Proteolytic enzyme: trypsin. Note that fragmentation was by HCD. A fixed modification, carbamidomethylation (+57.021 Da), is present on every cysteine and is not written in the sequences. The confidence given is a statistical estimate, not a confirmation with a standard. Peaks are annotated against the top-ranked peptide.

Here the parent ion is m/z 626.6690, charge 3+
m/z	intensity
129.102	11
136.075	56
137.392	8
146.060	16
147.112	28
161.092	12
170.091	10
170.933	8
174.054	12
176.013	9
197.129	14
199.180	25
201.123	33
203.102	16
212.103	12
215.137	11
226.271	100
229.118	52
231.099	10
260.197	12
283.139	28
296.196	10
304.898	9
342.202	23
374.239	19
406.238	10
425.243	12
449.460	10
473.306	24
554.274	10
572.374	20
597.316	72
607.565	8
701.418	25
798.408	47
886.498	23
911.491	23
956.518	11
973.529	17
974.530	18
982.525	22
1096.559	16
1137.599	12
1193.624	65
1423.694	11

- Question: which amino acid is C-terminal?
  Lysine, written K.

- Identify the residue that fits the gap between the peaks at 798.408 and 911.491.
  That is a gap of 113.083, so it matches leucine or isoleucine (L/I) (residue mass 113.084).

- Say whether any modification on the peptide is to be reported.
  No, there is none to report.

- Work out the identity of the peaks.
  147.112 → y1 +K
260.197 → y2 +I
798.408 → y7
911.491 → y8 +I
982.525 → y9 +A
1193.624 → y11 +PN
597.316 → y11^2+
229.118 → b2 +ID
342.202 → b3 +L
129.102 → y1-H2O
201.123 → a2
197.129 → internal-IT-H2O
203.102 → internal-TE-CO
212.103 → internal-PN
215.137 → internal-IT
231.099 → internal-TE
283.139 → internal-PNA

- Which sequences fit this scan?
  IDLITEPNAISQHDAIK
How sure: 99%
Other candidates: none